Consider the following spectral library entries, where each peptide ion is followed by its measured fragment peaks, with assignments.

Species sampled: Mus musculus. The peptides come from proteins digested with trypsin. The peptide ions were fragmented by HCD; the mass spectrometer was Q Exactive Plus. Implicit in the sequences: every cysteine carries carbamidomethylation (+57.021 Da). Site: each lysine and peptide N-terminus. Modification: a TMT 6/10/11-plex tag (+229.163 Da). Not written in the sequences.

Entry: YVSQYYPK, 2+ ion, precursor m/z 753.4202
1348.715 = 79
1347.704 = 35
1276.663 = 13
1113.603 = 35 y7
1033.515 = 160 b6
1014.541 = 81 y6
1005.521 = 65 a6
951.872 = 21
951.536 = 43
927.509 = 26 y5
910.479 = 26 y5-NH3
870.452 = 223 b5
842.458 = 113 a5
799.451 = 69 y4
764.375 = 21
744.906 = 37 parent-NH3++
741.450 = 23
721.444 = 99
720.941 = 11
707.390 = 250 b4
701.439 = 38
689.375 = 45 b4-H2O
679.393 = 67 a4
639.281 = 50
636.390 = 135 y3
621.342 = 22
618.382 = 12 y3-H2O
596.358 = 45
579.331 = 112 b3
561.321 = 28 b3-H2O
551.338 = 22 a3
528.295 = 23
521.290 = 11
492.300 = 236 b2
473.327 = 923 y2
472.324 = 27
470.257 = 23
464.306 = 107 a2
393.232 = 461 b1
386.258 = 11
379.160 = 29 internal-SQY
376.274 = 221 y1
366.151 = 12
365.237 = 208 a1
318.212 = 27
316.201 = 28
315.202 = 29
313.242 = 13
248.180 = 63
238.117 = 10
230.169 = 999 cleaved tag
229.185 = 13
229.166 = 13
216.097 = 50 internal-SQ
188.159 = 77
186.152 = 36
175.155 = 47
175.118 = 39
173.149 = 46
158.136 = 23
136.075 = 131 immonium Y
120.080 = 11
110.071 = 73
101.071 = 38 immonium Q
Assignment confidence: 99%